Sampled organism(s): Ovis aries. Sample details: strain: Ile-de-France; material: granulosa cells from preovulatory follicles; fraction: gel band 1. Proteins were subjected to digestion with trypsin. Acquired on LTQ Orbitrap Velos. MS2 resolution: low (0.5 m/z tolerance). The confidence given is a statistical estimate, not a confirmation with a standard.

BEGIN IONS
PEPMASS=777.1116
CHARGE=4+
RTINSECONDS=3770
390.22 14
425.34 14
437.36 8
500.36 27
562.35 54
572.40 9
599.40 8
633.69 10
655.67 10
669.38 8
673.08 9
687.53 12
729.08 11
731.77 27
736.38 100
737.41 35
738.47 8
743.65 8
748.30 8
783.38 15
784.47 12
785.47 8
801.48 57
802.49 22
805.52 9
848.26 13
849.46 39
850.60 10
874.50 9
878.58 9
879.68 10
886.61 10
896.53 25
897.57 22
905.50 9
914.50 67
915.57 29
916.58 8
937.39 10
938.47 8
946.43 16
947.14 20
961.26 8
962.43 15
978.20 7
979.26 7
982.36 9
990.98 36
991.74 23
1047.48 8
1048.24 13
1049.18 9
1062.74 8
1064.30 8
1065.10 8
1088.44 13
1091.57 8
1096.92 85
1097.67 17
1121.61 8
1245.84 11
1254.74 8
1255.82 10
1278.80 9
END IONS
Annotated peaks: 390.22: y3, 425.34: b4 or y7^2, 562.35: y5, 572.40: b5, 736.38: y6, 737.41: y6+i, 783.38: b7-H2O, 801.48: b7, 802.49: b7+i, 849.46: y7, 850.60: y7+i, 896.53: b8-H2O, 914.50: b8, 915.57: b8+i, 961.26: y24^3, 962.43: y8, 990.98: y16^2, 1048.24: y17^2, 1091.57: y9, 1096.92: y18^2, 1254.74: y10
Sequence: HSTVFDNLPNPDDRKDYELLC(+71.04)GDNTR
Match confidence: high, 90%
Molecular formula: C131H201N39O47S; Matched intensity: 58%; Backbone bonds with an ion: 13 of 25; Precursor neutral mass: 3104.417 Da; Residues whose order the peaks leave open: H1-S2, T3-F5, D6-N7, P11-D16, G22-D23, N24-R26